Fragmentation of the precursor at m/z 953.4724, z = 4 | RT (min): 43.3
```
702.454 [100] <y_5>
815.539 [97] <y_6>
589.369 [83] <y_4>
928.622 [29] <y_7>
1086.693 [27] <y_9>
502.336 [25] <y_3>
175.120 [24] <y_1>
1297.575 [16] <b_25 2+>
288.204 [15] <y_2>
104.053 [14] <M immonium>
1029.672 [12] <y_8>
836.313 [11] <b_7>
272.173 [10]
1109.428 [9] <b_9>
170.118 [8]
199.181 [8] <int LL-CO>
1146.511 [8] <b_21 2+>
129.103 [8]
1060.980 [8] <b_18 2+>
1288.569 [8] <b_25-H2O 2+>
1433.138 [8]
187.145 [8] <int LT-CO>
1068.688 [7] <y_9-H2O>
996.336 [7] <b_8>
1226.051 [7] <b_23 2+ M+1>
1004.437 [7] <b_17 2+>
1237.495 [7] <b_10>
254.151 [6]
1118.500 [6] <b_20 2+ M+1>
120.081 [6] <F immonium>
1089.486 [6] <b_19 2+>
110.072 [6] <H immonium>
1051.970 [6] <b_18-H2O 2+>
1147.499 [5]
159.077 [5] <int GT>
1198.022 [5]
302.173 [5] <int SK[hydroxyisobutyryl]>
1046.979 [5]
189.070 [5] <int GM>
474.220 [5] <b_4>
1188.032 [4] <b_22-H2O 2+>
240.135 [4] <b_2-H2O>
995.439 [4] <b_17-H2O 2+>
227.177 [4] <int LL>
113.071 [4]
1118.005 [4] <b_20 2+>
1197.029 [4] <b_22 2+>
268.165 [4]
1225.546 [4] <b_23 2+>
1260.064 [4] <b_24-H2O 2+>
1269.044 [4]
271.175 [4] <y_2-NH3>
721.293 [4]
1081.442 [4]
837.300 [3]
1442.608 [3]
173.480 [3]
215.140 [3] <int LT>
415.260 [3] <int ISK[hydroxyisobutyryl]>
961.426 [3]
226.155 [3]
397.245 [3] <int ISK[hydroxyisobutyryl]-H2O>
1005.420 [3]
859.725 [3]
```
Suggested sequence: KESESC[Carbamidomethyl]DC[Carbamidomethyl]LQGFQLTHSLGGGTGSGMGTLLISK[hydroxyisobutyryl]IR (probable, 90%)
Modified residues: carbamidomethylation on C6, carbamidomethylation on C8 and hydroxyisobutyrylation on K33
Chemical formula: C159H264N46O56S3
Calculated mass: 3809.8386 Da
Precursor mass error: +5.7 ppm
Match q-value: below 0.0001
Precursor neutral mass: 3809.860 Da

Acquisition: Organism of origin: Mus musculus. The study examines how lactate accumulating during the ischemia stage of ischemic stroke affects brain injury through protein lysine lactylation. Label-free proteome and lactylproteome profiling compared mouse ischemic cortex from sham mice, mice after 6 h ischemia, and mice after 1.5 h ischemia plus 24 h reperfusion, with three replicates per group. Proteins were subjected to digestion with trypsin. Mass spectrometer: Q Exactive Plus. Fragmentation method: HCD.